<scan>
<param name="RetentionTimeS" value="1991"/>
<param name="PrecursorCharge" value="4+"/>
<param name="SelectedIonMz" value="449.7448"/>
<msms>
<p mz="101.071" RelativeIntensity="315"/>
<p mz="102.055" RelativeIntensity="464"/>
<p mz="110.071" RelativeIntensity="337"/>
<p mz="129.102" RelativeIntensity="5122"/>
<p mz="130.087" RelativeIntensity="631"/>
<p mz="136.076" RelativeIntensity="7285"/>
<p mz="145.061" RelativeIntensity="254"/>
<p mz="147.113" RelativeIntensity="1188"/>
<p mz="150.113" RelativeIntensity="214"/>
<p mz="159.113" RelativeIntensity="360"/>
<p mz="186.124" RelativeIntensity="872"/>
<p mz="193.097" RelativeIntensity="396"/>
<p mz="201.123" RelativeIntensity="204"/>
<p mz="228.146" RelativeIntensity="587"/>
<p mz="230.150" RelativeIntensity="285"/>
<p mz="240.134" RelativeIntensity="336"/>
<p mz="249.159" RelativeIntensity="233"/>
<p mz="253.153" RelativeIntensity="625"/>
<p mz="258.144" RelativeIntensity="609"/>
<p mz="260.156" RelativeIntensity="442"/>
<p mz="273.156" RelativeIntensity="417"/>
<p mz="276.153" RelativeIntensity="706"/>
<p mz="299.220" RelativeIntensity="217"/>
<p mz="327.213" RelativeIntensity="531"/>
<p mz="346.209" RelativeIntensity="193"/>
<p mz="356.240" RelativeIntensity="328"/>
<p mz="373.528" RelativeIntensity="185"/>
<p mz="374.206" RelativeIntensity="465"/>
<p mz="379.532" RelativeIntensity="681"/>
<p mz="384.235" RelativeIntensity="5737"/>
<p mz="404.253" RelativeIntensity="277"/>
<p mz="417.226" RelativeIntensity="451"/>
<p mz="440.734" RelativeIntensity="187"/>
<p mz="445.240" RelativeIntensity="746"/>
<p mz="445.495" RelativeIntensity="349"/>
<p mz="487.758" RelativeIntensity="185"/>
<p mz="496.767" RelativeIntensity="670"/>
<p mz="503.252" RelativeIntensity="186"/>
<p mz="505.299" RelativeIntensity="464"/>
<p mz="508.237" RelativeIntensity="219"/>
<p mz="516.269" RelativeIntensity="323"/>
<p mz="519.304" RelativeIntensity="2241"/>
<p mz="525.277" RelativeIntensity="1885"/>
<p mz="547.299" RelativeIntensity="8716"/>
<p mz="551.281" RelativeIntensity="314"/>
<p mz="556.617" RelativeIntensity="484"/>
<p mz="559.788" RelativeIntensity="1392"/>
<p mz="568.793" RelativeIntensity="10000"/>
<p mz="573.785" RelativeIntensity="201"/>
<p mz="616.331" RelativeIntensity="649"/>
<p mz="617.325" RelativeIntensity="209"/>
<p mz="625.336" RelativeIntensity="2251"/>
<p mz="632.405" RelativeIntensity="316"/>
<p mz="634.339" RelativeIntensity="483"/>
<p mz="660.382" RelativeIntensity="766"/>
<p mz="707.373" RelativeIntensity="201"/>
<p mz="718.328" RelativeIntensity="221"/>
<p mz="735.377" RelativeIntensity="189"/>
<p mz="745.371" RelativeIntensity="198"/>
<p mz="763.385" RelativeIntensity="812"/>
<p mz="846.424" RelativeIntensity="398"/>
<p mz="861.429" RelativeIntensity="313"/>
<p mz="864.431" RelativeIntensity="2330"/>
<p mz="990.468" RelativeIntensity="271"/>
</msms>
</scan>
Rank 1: RAVGYLSGKTEETKEK 0.99
Mods: none
Chemical formula: C77H130N22O27
Theoretical neutral mass: 1794.9476 Da
Share of listed intensity explained: 91%
Cleavages seen: 14 of 15
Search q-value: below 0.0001
Matched peaks: y1 (147.113), y2 (276.153), y3 (404.253), y4 (505.299), y4(2+) (253.153), y5 (634.339), y6 (763.385), y7 (864.431), y8(2+) (496.767), y9(2+) (525.277), y10(2+) (568.793), y10(3+) (379.532), y11(2+) (625.336), y11(3+) (417.226), y13(2+) (735.377), b2 (228.146), b3 (327.213), b4 (384.235), b5 (547.299), b6 (660.382), y1-18 (129.102), y1-17 (130.087), y2-18 (258.144), y5-18 (616.331), y6-18 (745.371), y7-18 (846.424), y8-18(2+) (487.758), y9-18(2+) (516.269), y10-18(2+) (559.788), a3 (299.220), a4 (356.240), a5 (519.304), p-18(4+) (445.240), internal SG (145.061), internal GK (186.124), internal LS (201.123), internal KT (230.150), internal SGK (273.156), internal SGKT (374.206), imm E (102.055), imm Y (136.076), p-18(4+) M+1 (445.495)

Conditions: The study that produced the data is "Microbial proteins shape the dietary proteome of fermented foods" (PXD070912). Proteins were digested with trypsin. Fragmentation: HCD; instrument: Orbitrap Exploris 480.